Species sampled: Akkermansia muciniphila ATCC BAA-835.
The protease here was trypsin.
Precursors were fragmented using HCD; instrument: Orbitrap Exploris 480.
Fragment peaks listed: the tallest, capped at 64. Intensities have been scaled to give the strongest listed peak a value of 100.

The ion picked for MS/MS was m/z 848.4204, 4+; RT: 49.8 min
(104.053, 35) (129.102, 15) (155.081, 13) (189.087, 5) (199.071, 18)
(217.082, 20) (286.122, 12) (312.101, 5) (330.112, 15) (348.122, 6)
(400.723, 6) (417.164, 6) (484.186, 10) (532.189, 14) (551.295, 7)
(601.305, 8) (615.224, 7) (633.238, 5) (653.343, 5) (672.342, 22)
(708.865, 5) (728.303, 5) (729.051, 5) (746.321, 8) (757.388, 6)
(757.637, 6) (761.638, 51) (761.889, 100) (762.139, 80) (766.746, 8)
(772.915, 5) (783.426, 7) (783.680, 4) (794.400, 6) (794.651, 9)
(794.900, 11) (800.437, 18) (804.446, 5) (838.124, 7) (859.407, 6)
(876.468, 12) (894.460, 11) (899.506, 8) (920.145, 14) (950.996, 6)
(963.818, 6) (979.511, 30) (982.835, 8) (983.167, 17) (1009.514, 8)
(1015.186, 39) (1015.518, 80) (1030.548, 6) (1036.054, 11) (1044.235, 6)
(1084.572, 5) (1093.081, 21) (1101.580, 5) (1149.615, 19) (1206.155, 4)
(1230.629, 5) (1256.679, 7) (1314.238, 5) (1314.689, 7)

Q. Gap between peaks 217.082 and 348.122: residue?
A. A residue mass of 131.040, that of methionine (M), matches the observed gap of 131.040.

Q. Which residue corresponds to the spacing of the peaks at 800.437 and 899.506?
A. That is a gap of 99.069, so it matches valine (V) (residue mass 99.068).

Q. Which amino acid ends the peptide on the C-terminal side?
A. Arginine, symbol R.

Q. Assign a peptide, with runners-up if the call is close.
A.
#1 ESMPGMMDTILNLGLNEKSVEAMVKATNNPR [confident]

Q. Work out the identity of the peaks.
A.
mz,ion
761.889,y28 4+ M+1
762.139,y28 4+ M+2
1015.518,y28 3+ M+1
761.638,y28 4+
1015.186,y28 3+
104.053,imm. M
979.511,y18 2+
672.342,y6
1093.081,y20 2+
217.082,b2
1149.615,y21 2+
199.071,b2-H2O
800.437,y7
983.167,y27 3+ M+1
330.112,b3-H2O
920.145,y25 3+
532.189,internal PGMMD
155.081,internal PG
286.122,internal MPG
876.468,y24 3+
794.900,y29 4+ M+2
894.460,y16 2+
1036.054,y19 2+
484.186,b5-H2O
794.651,y29 4+ M+1
601.305,y5
766.746,y21 3+
982.835,y27 3+
899.506,y8
615.224,b6-H2O
838.124,y23 3+
1256.679,y23 2+
551.295,y10 2+
950.996,y17 2+
1030.548,y9
417.164,internal MPGM
794.400,y29 4+
400.723,y7 2+
963.818,y26 3+
348.122,b3
772.915,y14 2+
633.238,b6
708.865,y13 2+
729.051,y20 3+
1101.580,y10
804.446,y22 3+
1230.629,y11
189.087,a2
653.343,y18 3+
1206.155,y22 2+